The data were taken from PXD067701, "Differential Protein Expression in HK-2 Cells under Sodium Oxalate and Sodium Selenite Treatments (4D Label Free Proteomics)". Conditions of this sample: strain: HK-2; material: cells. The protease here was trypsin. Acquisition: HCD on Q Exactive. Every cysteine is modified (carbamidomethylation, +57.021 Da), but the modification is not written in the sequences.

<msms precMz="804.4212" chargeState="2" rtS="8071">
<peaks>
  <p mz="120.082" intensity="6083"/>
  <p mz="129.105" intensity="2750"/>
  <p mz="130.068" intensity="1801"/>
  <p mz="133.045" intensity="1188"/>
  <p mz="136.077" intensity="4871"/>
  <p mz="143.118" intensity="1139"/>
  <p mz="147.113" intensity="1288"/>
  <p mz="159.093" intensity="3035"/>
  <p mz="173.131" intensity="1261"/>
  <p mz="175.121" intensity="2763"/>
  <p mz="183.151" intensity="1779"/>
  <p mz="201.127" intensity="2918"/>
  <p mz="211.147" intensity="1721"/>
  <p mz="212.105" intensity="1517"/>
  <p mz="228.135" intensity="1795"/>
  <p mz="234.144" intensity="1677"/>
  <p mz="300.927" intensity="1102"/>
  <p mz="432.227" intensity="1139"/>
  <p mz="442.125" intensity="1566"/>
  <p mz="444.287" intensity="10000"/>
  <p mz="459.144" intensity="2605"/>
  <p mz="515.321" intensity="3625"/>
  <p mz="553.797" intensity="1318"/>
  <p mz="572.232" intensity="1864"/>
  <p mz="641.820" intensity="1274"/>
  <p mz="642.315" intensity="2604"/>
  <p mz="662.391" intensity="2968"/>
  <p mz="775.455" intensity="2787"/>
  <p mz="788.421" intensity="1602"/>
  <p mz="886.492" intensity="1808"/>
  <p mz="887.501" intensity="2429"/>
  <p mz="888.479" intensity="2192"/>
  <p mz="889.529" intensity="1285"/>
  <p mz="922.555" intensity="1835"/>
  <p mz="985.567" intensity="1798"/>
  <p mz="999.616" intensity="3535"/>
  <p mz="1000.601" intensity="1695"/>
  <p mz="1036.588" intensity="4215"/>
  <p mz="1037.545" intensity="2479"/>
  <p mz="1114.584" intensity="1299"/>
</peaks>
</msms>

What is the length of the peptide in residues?
It contains 14 residues.

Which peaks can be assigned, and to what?
120.082	imm F
147.113	y(1)
234.144	y(2)
442.125	b(4)-NH3
444.287	y(4)
459.144	b(4)
515.321	y(5)
572.232	b(5)
662.391	y(6)
922.555	y(8)
1036.588	y(9)

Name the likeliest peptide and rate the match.
DDNNLNFLFAPLSK
Probability: 0.99

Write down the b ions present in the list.
b4 and b5.

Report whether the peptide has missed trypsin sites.
No missed cleavages.

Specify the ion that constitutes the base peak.
The ion y(4) accounts for m/z 444.287: the last 4 residues (PLSK), charge 1+.

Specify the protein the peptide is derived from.
Cyclin-Y-like protein 1 (CCNYL1, Q8N7R7), residues 303 to 316.